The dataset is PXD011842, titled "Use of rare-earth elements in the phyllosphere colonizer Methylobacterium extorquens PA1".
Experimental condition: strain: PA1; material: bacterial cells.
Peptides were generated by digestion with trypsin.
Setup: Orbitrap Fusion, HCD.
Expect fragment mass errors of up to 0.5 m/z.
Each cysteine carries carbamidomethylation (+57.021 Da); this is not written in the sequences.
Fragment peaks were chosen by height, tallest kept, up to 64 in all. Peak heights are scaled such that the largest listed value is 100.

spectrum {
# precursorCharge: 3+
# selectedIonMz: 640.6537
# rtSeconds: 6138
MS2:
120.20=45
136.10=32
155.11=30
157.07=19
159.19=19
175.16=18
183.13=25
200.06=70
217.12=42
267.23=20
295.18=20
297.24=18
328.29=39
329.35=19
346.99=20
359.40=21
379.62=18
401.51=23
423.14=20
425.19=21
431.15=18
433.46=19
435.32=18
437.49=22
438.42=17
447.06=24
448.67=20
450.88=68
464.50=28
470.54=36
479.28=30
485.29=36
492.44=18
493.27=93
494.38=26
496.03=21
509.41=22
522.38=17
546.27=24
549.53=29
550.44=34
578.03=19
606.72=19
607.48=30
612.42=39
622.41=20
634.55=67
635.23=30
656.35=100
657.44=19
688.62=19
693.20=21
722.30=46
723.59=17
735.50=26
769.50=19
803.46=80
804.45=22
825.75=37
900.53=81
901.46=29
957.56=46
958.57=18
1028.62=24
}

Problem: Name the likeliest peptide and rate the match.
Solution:
1) AQFFLDVAAGPFYGFNR (confidence 99%)

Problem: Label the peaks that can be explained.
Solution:
ion	m/z
y1	175.16
y4	493.27
y5	656.35
y6	803.46
y7	900.53
y7++	450.88
y8	957.56
y8++	479.28
y9	1028.62
y10++	550.44
b2	200.06
b5	607.48
b6	722.30
b8++	447.06
b2-NH3	183.13
F immonium	120.20
Y immonium	136.10
y7 isotope	901.46
y8 isotope	958.57

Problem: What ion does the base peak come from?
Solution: The peak at m/z 656.35 is y5: the last 5 residues (YGFNR), charge 1+.

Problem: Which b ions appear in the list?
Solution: b2, b5, b6 and b8.